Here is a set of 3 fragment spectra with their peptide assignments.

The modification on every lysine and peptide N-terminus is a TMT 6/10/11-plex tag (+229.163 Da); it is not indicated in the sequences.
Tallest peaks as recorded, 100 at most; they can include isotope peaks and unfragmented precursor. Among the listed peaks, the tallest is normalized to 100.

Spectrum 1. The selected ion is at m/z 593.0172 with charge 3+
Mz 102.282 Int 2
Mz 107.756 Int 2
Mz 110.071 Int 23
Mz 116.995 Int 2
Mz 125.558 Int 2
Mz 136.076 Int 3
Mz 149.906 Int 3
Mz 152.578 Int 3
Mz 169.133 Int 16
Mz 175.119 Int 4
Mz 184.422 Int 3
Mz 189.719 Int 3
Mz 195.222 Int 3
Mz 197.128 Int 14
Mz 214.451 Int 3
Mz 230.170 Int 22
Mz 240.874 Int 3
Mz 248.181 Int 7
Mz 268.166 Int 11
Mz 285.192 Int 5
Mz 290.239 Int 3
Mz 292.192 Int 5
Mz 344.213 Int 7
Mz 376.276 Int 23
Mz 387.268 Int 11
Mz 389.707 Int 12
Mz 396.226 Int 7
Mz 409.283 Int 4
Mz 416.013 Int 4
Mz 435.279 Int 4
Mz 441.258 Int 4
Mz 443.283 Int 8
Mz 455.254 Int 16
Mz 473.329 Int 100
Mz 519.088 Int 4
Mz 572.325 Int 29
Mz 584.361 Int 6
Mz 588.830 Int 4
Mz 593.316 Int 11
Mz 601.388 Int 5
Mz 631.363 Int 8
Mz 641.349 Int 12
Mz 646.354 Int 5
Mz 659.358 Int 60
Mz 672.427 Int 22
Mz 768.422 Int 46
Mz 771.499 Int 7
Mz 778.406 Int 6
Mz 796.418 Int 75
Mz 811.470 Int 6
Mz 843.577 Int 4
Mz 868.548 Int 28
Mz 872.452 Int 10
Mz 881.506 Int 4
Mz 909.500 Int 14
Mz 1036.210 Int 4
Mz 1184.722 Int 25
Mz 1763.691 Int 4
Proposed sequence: NVESHLPVAQPK
Match confidence: firm
Mass error: -0.1 ppm
Measured neutral mass: 1776.030 Da
Residues the ladder does not order: none
Identified fragments: imm. H at 110.071, int PV-CO at 169.133, int PV at 197.128, whole tag at 230.170, int PVA at 268.166, b1 at 344.213, y1 at 376.276, b5-H2O++ at 389.707, int PVAQ at 396.226, b2 at 443.283, b6++ at 455.254, y2 at 473.329, b3 at 572.325, y3-NH3 at 584.361, b9++ at 588.830, y3 at 601.388, a4 at 631.363, b4-H2O at 641.349, b4 at 659.358, y4 at 672.427, a5 at 768.422, y5 at 771.499, b5-H2O at 778.406, b5 at 796.418, y6 at 868.548, a6 at 881.506, b6 at 909.500

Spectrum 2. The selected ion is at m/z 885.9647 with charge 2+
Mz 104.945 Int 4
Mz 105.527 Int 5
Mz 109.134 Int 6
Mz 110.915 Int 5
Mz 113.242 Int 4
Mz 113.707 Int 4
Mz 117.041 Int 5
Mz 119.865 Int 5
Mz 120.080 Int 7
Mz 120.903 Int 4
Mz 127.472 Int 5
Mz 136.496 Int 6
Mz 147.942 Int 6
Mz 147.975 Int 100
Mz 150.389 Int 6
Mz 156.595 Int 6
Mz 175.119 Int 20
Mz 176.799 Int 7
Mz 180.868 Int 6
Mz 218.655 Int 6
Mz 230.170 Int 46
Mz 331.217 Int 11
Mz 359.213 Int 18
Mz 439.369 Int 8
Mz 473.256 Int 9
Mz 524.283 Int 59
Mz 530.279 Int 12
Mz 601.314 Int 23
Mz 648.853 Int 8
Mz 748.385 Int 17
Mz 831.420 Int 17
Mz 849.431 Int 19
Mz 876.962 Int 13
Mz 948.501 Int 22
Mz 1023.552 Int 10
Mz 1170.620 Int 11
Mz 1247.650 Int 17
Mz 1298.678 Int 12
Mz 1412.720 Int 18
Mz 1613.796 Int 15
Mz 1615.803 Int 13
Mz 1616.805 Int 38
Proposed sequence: ENGAFTVLADSYVR
Match confidence: firm
Mass error: -0.1 ppm
Measured neutral mass: 1769.915 Da
Residues the ladder does not order: L8-D10, S11-V13
Identified fragments: imm. F at 120.080, y1 at 175.119, whole tag at 230.170, a1 at 331.217, b1 at 359.213, b2 at 473.256, y4 at 524.283, b3 at 530.279, b4 at 601.314, b5 at 748.385, b6-H2O at 831.420, b6 at 849.431, precursor-H2O++ at 876.962, b7 at 948.501, y9 at 1023.552, y10 at 1170.620, b10 at 1247.650, y12 at 1298.678, y13 at 1412.720

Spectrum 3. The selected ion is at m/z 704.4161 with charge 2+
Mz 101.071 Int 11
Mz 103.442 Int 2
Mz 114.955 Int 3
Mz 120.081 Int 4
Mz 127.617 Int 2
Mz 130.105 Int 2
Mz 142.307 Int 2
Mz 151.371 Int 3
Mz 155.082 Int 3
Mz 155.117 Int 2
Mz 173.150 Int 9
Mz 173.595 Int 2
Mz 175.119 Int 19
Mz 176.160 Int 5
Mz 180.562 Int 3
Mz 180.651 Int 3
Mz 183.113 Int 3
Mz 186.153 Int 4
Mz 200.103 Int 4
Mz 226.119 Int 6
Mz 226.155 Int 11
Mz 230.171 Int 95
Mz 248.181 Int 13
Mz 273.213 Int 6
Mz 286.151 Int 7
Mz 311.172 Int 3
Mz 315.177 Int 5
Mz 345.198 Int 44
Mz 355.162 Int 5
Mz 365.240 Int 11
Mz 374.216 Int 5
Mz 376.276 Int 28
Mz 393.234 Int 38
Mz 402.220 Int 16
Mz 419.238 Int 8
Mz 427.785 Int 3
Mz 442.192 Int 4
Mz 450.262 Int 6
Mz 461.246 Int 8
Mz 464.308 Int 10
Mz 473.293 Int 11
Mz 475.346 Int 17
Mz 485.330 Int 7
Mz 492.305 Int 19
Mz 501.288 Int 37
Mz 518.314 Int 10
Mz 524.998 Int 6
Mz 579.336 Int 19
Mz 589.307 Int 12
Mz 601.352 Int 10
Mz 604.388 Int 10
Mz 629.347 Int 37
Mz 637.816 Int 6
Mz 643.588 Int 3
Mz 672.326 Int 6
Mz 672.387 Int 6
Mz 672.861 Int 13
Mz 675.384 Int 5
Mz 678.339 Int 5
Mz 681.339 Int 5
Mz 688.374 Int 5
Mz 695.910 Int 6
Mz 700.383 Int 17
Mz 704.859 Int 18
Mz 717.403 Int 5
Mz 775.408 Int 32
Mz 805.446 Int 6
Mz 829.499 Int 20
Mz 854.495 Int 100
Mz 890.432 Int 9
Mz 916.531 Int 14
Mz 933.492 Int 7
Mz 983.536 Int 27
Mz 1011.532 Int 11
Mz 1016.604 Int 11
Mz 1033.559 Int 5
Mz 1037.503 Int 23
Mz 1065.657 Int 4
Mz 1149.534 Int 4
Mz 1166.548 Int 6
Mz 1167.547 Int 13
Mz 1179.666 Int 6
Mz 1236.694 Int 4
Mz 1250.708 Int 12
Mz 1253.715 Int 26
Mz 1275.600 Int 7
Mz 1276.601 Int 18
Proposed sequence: YVSPQEVK
Match confidence: firm
Mass error: +0.1 ppm
Measured neutral mass: 1406.818 Da
Residues the ladder does not order: P4-Q5
Identified fragments: imm. Q at 101.071, whole tag at 230.171, a1 at 365.240, y1 at 376.276, b1 at 393.234, a2 at 464.308, y2 at 475.346, b2 at 492.305, b3 at 579.336, y3 at 604.388, precursor-NH3++ at 695.910, y5 at 829.499, y6 at 916.531, b6 at 933.492

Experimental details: Sample organism: Canis lupus familiaris. Peptides were produced with trypsin as the protease. Instrument | Orbitrap Fusion Lumos.